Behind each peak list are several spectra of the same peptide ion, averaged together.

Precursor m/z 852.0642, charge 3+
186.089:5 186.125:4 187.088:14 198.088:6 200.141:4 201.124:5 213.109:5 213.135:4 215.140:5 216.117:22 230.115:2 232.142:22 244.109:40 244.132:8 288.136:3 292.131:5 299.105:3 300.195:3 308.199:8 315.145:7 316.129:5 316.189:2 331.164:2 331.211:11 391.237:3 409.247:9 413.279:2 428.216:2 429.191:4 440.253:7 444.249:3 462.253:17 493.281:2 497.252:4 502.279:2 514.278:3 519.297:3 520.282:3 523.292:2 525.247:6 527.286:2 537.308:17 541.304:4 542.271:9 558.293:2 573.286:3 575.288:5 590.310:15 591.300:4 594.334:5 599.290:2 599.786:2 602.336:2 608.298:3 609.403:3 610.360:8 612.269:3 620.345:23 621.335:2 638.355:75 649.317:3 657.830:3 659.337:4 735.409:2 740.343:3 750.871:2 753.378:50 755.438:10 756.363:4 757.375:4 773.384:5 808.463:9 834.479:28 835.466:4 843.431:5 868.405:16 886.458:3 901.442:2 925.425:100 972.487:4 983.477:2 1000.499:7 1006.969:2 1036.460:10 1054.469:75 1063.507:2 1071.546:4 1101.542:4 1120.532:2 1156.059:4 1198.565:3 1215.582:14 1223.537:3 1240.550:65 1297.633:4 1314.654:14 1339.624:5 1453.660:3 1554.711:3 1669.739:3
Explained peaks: internal-AN (186.089); a2 (216.117); y2 (232.142); b2 (244.109); internal-KD (244.132); internal-MVG (288.136); internal-YQ (292.131); b3 (315.145); internal-WE (316.129); y3 (331.211); b4 (429.191); y4-18 (444.249); y4 (462.253); a5 (514.278); b5-17 (525.247); b5 (542.271); y5-17 (573.286); y5 (590.310); b11-18^2 (599.290); b11-17^2 (599.786); b11^2 (608.298); y10-17^2 (612.269); b12-17^2 (649.317); b12^2 (657.830); b7-17 (740.343); b13^2 (750.871); y6 (753.378); b7 (757.375); y7 (868.405); y8 (925.425); a9 (972.487); b9 (1000.499); y17^2 (1006.969); y9-18 (1036.460); y9 (1054.469); y18^2 (1063.507); b10 (1101.542); y19^2 (1120.532); y20^2 (1156.059); b11-17 (1198.565); b11 (1215.582); y10 (1240.550); b12-17 (1297.633); b12 (1314.654); y11 (1339.624); y12 (1453.660); y13 (1554.711); y14 (1669.739)
Likeliest peptide: GWANLNTKDTNVWEGDYQMVGR
Chance of being right: 99%
Formula: C111H164N32O36S; Share of listed intensity explained: 64%; Backbone bonds with an ion: 18 of 21; Species: Escherichia coli; Order taken from the database: G1-W2, N6-T7, G21-R22

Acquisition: Species of origin: Escherichia coli. The experiment used HCD for fragmentation.